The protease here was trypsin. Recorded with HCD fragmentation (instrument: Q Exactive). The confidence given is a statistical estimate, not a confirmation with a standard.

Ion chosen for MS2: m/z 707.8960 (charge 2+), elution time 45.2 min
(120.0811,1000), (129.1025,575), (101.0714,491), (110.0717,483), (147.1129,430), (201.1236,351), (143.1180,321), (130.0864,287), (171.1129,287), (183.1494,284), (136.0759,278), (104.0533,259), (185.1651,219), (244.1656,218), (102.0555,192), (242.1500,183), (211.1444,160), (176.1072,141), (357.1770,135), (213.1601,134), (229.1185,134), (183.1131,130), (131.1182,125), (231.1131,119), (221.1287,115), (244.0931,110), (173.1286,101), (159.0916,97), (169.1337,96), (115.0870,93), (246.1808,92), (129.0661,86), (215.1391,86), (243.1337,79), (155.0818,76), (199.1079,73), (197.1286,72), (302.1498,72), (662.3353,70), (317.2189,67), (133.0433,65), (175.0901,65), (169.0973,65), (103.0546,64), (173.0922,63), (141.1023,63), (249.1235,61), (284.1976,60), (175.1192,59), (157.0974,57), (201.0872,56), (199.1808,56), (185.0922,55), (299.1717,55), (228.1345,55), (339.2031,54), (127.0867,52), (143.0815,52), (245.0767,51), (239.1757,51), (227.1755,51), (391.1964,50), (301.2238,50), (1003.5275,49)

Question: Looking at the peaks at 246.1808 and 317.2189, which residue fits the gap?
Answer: Spacing 71.0381 -> alanine (A), residue mass 71.0371.

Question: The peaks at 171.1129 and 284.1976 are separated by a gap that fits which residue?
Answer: The observed gap, 113.0847, agrees with the residue mass of leucine or isoleucine (L/I), 113.0841.

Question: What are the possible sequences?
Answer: LGLQDILTDEAVK
Reliability: very strong

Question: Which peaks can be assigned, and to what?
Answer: imm(Q) 101.0714, imm(E) 102.0555, y1-H2O+ 129.1025, y1-NH3+ 130.0864, a2+ 143.1180, y1+ 147.1129, b2+ 171.1129, y2+ 246.1808, b3+ 284.1976, y3+ 317.2189, y6+ 662.3353, y9+ 1003.5275

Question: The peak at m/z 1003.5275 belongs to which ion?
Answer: The peak at m/z 1003.5275 is y9+: the last 9 residues (DILTDEAVK), charge 1+.

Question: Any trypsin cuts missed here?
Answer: No missed cleavages.

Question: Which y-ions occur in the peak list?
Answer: y1, y2, y3, y6 and y9.

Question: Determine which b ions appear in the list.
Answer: b2 and b3.